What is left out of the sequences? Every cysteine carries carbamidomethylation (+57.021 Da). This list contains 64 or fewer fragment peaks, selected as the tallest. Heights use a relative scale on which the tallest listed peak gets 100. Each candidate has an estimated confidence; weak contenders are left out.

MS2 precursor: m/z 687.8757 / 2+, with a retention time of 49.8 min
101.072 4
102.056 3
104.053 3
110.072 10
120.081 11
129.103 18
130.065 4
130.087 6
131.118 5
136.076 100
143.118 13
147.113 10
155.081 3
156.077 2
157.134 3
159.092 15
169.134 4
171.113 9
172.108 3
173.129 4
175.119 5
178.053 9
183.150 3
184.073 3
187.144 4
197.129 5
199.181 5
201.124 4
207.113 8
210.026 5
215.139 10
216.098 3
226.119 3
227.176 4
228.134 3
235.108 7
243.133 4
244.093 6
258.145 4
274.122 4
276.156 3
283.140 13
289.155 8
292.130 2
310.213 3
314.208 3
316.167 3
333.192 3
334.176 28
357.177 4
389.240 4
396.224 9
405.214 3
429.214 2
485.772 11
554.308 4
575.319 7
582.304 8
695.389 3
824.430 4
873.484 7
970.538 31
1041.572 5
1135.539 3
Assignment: GLYAPGQLWLEK
Chance of being right: 0.99
Not ruled out: none in contention
PTMs: none | Theoretical neutral mass: 1373.7343 Da | Precursor mass error: +1.8 ppm | Explained intensity: 71% | Cleavages seen: 8 of 11 | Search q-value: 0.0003 | Precursor neutral mass: 1373.737 Da
Ion assignments: 136.076 = imm Y, 970.538 = y8, 334.176 = b3, 129.103 = y1-H2O, 159.092 = imm W, 143.118 = a2, 283.140 = int. PGQ, 485.772 = y8(2+), 147.113 = y1, 215.139 = int. LE-CO, 171.113 = b2, 396.224 = int. PGQL, 207.113 = int. YA-CO, 582.304 = int. PGQLW, 575.319 = y4, 235.108 = int. YA, 873.484 = y7, 130.087 = y1-NH3, 1041.572 = y9, 101.072 = imm Q, 258.145 = y2-H2O, 389.240 = y3, 243.133 = int. LE, 695.389 = int. PGQLWL, 102.056 = imm E, 276.156 = y2, 155.081 = int. PG, 405.214 = b4, 316.167 = b3-H2O, 226.119 = int. APG, 429.214 = int. WLE

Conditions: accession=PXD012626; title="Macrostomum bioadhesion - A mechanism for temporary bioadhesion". Taxon: Macrostomum lignano. Sample details: strain: DV1; material: tail tissue; extract: deglycosylated. Digest: trypsin. The spectra come from Q Exactive, and fragmentation was by HCD.